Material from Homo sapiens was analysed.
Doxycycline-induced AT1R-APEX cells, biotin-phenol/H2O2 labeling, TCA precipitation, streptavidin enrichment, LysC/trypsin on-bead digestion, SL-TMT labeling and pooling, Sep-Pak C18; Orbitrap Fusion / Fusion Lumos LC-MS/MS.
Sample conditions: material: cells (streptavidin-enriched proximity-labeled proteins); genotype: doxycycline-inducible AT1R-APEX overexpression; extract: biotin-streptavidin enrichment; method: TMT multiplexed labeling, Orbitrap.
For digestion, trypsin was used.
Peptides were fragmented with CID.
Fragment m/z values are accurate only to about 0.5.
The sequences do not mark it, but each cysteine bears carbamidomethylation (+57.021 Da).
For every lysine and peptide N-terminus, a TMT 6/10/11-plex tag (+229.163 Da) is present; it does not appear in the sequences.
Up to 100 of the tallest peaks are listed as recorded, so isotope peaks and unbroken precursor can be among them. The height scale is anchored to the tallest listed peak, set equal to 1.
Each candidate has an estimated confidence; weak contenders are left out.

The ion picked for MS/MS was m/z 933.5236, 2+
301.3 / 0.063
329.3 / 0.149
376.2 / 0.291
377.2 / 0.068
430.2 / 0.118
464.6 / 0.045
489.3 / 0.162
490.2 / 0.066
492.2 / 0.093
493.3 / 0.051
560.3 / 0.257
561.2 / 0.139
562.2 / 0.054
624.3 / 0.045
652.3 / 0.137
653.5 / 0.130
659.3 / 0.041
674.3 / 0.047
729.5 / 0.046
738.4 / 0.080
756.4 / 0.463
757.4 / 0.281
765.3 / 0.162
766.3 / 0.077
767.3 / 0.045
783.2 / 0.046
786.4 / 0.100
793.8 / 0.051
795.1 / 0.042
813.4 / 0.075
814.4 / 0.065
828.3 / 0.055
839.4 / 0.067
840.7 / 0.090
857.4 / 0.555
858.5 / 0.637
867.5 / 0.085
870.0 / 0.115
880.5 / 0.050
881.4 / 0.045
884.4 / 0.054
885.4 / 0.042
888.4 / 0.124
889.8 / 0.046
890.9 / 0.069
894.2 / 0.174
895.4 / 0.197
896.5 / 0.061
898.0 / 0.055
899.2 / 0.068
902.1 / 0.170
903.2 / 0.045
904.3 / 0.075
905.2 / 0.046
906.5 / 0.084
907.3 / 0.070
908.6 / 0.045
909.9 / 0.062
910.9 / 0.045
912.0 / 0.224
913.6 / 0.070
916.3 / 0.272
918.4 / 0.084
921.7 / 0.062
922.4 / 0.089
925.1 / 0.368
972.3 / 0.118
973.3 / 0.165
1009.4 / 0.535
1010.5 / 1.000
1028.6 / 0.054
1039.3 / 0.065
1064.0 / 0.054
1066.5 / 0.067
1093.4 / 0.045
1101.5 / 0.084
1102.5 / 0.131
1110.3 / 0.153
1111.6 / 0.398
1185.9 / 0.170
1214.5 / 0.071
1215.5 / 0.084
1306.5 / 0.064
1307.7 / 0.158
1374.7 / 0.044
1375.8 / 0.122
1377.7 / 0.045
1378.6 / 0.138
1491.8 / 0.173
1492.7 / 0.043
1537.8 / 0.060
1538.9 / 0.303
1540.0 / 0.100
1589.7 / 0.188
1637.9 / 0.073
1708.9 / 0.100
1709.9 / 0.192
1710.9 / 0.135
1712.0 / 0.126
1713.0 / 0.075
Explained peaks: 376.2: y1, 489.3: y2, 560.3: y3, 659.3: y4, 756.4: y5, 857.4: y6, 972.3: y7, 1101.5: y8, 1214.5: y9, 1374.7: y10, 1537.8: y11, 329.3: b1, 492.2: b2, 652.3: b3, 765.3: b4, 1009.4: b6, 1110.3: b7, 1306.5: b9, 1377.7: b10, 738.4: y5-H2O, 839.4: y6-H2O, 1093.4: b7-NH3, 624.3: a3, 377.2: y1 isotope, 490.2: y2 isotope, 757.4: y5 isotope, 766.3: b4 isotope
Rank 1: VYCLEDTPVALK
Confidence: very strong, 99%
Chemical formula: C79[13C]8H142N16[15N]2O24S; Calculated monoisotopic mass: 1865.0374 Da; Precursor mass error: -2.6 ppm; Explained intensity: 32%; Backbone bonds with an ion: 11 of 11; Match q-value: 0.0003; Species: Homo sapiens; Measured neutral mass: 1865.033 Da; Residues whose order the peaks leave open: none